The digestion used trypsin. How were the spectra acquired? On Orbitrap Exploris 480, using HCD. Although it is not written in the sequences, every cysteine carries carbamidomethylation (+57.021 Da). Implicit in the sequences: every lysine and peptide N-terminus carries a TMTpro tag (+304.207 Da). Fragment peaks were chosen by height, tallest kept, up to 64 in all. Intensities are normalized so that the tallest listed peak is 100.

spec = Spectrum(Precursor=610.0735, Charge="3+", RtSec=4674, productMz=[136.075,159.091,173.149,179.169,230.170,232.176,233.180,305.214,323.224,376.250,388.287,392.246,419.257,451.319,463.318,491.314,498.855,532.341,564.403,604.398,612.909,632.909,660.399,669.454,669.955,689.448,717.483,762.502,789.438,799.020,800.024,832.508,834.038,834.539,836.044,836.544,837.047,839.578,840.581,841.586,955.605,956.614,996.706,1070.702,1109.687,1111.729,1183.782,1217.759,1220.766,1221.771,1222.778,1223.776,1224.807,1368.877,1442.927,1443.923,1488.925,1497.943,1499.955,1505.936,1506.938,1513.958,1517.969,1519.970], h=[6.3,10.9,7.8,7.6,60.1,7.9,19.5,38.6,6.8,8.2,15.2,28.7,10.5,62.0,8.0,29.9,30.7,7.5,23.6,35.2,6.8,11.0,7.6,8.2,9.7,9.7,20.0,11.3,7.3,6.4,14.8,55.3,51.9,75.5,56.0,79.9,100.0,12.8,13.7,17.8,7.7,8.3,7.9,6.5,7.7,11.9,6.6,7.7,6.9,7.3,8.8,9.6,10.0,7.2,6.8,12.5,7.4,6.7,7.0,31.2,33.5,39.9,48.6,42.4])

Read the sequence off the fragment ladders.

The precursor is at m/z 610.0735, its charge is 3+, and its neutral mass is 1827.199 Da.

With water plus a proton (19.018) as the starting point, the y ladder from the C-terminus reads:
y1 451.319: +432.301 = K(+304.21)
y2 564.403: +113.084 = L/I
y3 996.706: +432.303 = K(+304.21)
y4 1111.729: +115.023 = D
y5 1224.807: +113.078 = L/I
Spacing between the final y ion and MH+: 603.40 = a gap of unknown composition

b series, N-terminal residue first, counted from a proton (1.007):
b1 392.246: +391.239 = S with the terminal +304.21
b2 491.314: +99.068 = V
b3 604.398: +113.084 = L/I
b4 717.483: +113.085 = L/I
b5 832.508: +115.025 = D
From the last b ion to the whole peptide (MH+ - H2O): 977.69 = a gap of unknown composition

The peptide in the match is SVLLDKIK, at 1827.202 Da by calculation. Telling L from I takes more than these masses.

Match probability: 0.99
Peak labels: 305.214: tag ion, 392.246: b1, 451.319: y1, 463.318: a2, 491.314: b2, 498.855: y3 2+, 564.403: y2, 604.398: b3, 612.909: y5 2+, 632.909: b6 2+, 669.454: y6 2+, 669.955: y6 2+ iso1, 689.448: b7 2+, 717.483: b4, 832.508: b5, 996.706: y3, 1111.729: y4, 1224.807: y5